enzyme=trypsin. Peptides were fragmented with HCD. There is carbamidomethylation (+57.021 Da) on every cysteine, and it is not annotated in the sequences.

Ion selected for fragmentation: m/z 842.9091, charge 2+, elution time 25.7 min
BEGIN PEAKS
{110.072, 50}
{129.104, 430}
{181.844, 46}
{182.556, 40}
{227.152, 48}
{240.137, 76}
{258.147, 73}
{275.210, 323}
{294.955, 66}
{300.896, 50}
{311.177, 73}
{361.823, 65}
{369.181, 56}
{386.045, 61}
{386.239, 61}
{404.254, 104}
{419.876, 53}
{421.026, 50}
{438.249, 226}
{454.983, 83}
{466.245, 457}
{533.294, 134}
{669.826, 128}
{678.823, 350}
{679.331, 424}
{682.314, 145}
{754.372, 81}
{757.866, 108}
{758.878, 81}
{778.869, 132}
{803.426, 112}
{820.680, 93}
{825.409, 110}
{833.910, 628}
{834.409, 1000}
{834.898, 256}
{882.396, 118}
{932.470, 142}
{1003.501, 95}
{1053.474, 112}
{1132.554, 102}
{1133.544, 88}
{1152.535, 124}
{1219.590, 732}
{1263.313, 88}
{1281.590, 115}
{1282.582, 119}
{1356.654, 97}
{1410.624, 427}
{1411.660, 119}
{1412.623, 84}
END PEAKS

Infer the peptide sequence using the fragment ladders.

Converting the precursor at m/z 842.9091 (2+) to neutral mass gives 1683.804 Da.

The y ladder begins at 19.018 (water plus a proton) and is read from the C-terminus:
y2 275.210: +256.192 = possibly K + K
y3 404.254: +129.044 = E
y4 533.294: +129.040 = E
y? 803.426: +270.132 = a gap that fits N + R (order open)
y? 932.470: +129.044 = E
y? 1003.501: +71.031 = A
y? 1132.554: +129.053 = E
y? 1219.590: +87.036 = S
y? 1356.654: +137.064 = H
Last y ion to MH+: 328.16 = a gap, left open

Reading the b ions from the N-terminus, with a proton (1.007) as the start:
b? 258.147: +257.140 = a gap that fits E + K, or R + T (order open)
b? 466.245: +208.098 = a gap that fits A + H (order open)
b? 682.314: +216.069 = a gap that fits D + T, or E + S (order open)
b? 882.396: +200.082 = a gap that fits A + E (order open)
b? 1053.474: +171.078 = a gap that fits G + N (order open)
b? 1152.535: +99.061 = V
b? 1281.590: +129.055 = E
b? 1410.624: +129.034 = E
Difference between MH+ less water and the last b ion: 256.18 = possibly K + K

From b 258.147, y 1356.654 and the neutral mass: 71.02 = A

Combined: <gap 257.140>AHSEAE<gap 171.078>VEE<gap 256.192>. These steps give only the mass of each gap.

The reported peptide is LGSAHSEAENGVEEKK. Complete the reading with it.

257.140 Da is LGS, whose residues add up to 257.138.
171.078 Da is NG, whose residues add up to 171.064.
256.192 Da is KK, whose residues add up to 256.190.
Its calculated mass is 1683.806 Da, and the precursor gives 1683.804.

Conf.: highly likely
Identified fragments: 834.409 is parent-NH3++; 1219.590 is y11; 833.910 is parent-H2O++; 466.245 is b5; 129.104 is y1-H2O; 1410.624 is b14; 679.331 is y12++ isotope; 678.823 is y12++; 275.210 is y2; 438.249 is a5; 682.314 is b7; 932.470 is y8; 533.294 is y4; 669.826 is y12-H2O++; 1152.535 is b12; 882.396 is b9; 1281.590 is b13; 803.426 is y7; 1053.474 is b11; 757.866 is y14++; 404.254 is y3; 1132.554 is y10; 1356.654 is y12; 1003.501 is y9; 240.137 is b3-H2O; 258.147 is b3; 311.177 is b4-H2O; 386.239 is y3-H2O; 110.072 is immonium H